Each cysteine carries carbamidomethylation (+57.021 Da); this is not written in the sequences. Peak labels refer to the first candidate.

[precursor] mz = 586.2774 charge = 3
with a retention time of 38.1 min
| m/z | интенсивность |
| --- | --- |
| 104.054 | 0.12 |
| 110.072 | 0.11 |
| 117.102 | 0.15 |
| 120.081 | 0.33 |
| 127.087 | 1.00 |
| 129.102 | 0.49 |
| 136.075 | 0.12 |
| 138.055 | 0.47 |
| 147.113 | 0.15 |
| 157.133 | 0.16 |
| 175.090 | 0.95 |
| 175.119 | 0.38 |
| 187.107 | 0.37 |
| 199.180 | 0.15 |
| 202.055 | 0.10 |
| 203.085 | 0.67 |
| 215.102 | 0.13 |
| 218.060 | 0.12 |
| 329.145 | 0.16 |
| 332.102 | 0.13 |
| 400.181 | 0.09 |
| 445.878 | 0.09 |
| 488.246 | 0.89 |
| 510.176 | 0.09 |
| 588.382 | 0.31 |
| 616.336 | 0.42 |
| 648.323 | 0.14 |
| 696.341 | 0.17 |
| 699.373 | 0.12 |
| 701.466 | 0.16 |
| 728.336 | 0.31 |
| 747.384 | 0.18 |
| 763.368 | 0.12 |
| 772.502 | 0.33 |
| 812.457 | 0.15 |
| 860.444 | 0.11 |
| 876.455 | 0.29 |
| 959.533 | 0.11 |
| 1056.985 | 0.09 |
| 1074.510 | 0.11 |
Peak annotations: y1 +R (175.119) | y4 +PSE (488.246) | y5 +K (616.336) | y6 +M(ox) (763.368) | y7 +L (876.455) | y11²⁺ (648.323) | y12²⁺ +C (728.336) | b2 +AM (203.085) | y6-CH4SO (699.373) | y7-CH4SO (812.457) | y8-CH4SO (959.533) | y12-CH4SO²⁺ (696.341) | a2 (175.090) | internal CG (218.060) | internal CGN (332.102) | imm. M (104.054) | imm. F (120.081)
Interpretation: AMVCGNTFLM(ox)KPSER (prob. 99%)
Molecular formula: C73H121N21O23S3; Calculated mass: 1755.8106 Da; Precursor error: -0.1 ppm; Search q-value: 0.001; Protein: Methylmalonate-semialdehyde/malonate-semialdehyde dehydrogenase [acylating], mitochondrial (ALDH6A1, Q02252); Residues: 199-213; Observed mass: 1755.810 Da; Specificity: one end was not made by the enzyme; Order not shown by the fragments: A1-M2, G5-F8, P12-E14

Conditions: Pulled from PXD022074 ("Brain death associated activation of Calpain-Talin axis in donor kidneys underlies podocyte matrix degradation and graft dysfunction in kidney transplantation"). The origin of the sample is Homo sapiens. Proteins were digested with trypsin. Mass spectrometer used: Q Exactive HF.